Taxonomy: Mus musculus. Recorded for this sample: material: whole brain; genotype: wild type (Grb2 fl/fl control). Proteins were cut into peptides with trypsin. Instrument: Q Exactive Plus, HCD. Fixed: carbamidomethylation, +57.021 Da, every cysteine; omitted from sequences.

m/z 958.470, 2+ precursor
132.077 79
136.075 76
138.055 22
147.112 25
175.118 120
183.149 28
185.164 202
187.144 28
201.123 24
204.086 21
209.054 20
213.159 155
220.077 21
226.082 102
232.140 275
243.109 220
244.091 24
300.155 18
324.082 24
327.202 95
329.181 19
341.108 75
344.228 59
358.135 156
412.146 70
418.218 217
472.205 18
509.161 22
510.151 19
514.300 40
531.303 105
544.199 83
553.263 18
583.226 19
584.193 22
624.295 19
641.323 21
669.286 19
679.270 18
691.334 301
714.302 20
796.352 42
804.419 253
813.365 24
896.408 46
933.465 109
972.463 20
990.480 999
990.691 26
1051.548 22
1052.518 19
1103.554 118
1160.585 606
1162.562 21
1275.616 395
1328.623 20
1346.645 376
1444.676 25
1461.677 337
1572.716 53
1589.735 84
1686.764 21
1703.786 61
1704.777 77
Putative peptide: LVNQDADGIGEICLWGR, 0.99
Mods: only the fixed ones
Matched intensity: 81%
Cleavages seen: 15 of 16
Species: Mus musculus
Neutral mass: 1914.925 Da
Residues whose order the peaks leave open: L1-V2
Peak annotations:
132.077 79 ?
136.075 76 ?
138.055 22 ?
147.112 25 ?
175.118 120 y1
183.149 28 ?
185.164 202 a2
187.144 28 ?
201.123 24 ?
204.086 21 ?
209.054 20 ?
213.159 155 b2
220.077 21 ?
226.082 102 ?
232.140 275 y2
243.109 220 internal NQ
244.091 24 internal QD
300.155 18 internal IGE
324.082 24 ?
327.202 95 b3
329.181 19 ?
341.108 75 ?
344.228 59 ?
358.135 156 internal NQD
412.146 70 ?
418.218 217 y3
472.205 18 ?
509.161 22 ?
510.151 19 ?
514.300 40 ?
531.303 105 y4
544.199 83 ?
553.263 18 b5-NH3
583.226 19 ?
584.193 22 ?
624.295 19 b6-NH3
641.323 21 b6
669.286 19 ?
679.270 18 ?
691.334 301 y5
714.302 20 ?
796.352 42 b8-NH3
804.419 253 y6
813.365 24 b8
896.408 46 ?
933.465 109 y7
972.463 20 y8-H2O
990.480 999 y8
990.691 26 ?
1051.548 22 ?
1052.518 19 ?
1103.554 118 ?
1160.585 606 y10
1162.562 21 ?
1275.616 395 y11
1328.623 20 ?
1346.645 376 y12
1444.676 25 ?
1461.677 337 y13
1572.716 53 y14-NH3
1589.735 84 y14
1686.764 21 y15-NH3
1703.786 61 y15
1704.777 77 y15 13C